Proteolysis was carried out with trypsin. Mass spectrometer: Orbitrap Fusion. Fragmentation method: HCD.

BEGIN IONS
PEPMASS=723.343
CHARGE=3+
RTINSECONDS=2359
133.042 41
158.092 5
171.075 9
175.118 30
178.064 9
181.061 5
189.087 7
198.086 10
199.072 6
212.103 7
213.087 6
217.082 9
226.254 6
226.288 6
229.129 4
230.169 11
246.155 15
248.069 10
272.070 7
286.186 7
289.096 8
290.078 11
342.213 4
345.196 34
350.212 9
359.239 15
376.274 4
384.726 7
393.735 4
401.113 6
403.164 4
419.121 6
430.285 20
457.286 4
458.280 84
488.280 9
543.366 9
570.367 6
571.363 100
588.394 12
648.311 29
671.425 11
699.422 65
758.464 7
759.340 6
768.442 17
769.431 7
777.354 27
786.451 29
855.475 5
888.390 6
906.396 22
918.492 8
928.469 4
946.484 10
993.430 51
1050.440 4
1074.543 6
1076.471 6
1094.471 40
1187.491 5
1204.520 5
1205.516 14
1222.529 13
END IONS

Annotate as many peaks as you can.
175.118: y1+ +R | 246.155: y2+ +A | 359.239: y3+ +L | 488.280: y4+ +E | 648.311: y5+ +C[+57.0215] | 777.354: y6+ +E | 906.396: y7+ +E | 993.430: y8+ +S | 1094.471: y9+ +T | 1222.529: y10+ +Q | 345.196: b1+ +[+229.1629]-D | 458.280: b2+ +I | 571.363: b3+ +L | 699.422: b4+ +Q | 786.451: b5+ +S | 946.484: b6+ +C[+57.0215] | 1074.543: b7+ +Q | 158.092: y1-NH3+ | 229.129: y2-NH3+ | 342.213: y3-NH3+ | 759.340: y6-H2O+ | 888.390: y7-H2O+ | 1076.471: y9-H2O+ | 1204.520: y10-H2O+ | 1205.516: y10-NH3+ | 768.442: b5-H2O+ | 769.431: b5-NH3+ | 928.469: b6-H2O+ | 430.285: a2+ | 543.366: a3+ | 671.425: a4+ | 918.492: a6+ | 171.075: internal-TS-H2O | 189.087: internal-TS | 199.072: internal-SE-H2O | 217.082: internal-SE | 248.069: internal-SC[+57.0215] | 272.070: internal-EC[+57.0215]-H2O | 289.096: internal-C[+57.0215]Q | 290.078: internal-EC[+57.0215] | 401.113: internal-EEC[+57.0215]-H2O | 403.164: internal-C[+57.0215]EL | 419.121: internal-EEC[+57.0215] | 133.042: Imm-C(cam) | 230.169: whole tag

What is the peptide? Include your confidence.
[+229.1629]-DILQSC[+57.0215]QTSEEC[+57.0215]ELAR (secure, 99%)

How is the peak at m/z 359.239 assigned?
Ion y3+ is the peak at m/z 359.239: the last 3 residues (LAR), charge 1+.

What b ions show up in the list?
b1, b2, b3, b4, b5, b6 and b7.

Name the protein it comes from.
Multiple inositol polyphosphate phosphatase 1 (MINPP1, Q9UNW1), residues 464 to 479.

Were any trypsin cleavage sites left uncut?
There are none.